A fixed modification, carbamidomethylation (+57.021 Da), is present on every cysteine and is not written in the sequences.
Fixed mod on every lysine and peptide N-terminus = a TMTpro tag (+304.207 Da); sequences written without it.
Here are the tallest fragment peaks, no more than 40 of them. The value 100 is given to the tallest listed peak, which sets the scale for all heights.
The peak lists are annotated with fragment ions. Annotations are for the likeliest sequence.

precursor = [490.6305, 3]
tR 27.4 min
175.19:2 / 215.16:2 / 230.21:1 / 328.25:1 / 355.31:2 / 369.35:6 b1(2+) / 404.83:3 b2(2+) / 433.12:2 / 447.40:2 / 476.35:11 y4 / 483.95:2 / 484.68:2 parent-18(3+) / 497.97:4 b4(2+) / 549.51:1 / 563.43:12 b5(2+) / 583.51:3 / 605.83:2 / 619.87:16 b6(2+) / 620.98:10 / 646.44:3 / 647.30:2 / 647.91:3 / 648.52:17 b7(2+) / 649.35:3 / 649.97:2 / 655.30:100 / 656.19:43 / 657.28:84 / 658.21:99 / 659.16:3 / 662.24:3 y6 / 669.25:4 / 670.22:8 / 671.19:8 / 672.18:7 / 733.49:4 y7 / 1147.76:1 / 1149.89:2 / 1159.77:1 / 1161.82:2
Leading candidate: KAGEMLGR [0.90]
Chemical formula: C51[13C]14H114N14[15N]4O17S | Intensity explained: 16% | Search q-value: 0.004 | From protein: N-acetyl-D-glucosamine kinase (NAGK, Q9UJ70) | Taxon: Homo sapiens | Measured neutral mass: 1468.870 Da | Residues whose order the peaks leave open: G3-E4

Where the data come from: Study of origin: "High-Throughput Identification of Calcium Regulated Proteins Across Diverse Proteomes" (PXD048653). Sample origin: Homo sapiens. The sample: strain: HEK293T; material: cell lysate, soluble fraction after heating; treatment: thermal gradient 42-62 °C (PISA). Digestion enzyme: trypsin. Data were collected with CID fragmentation on Orbitrap Eclipse. Fragment masses are of low resolution, good to about 0.5 m/z.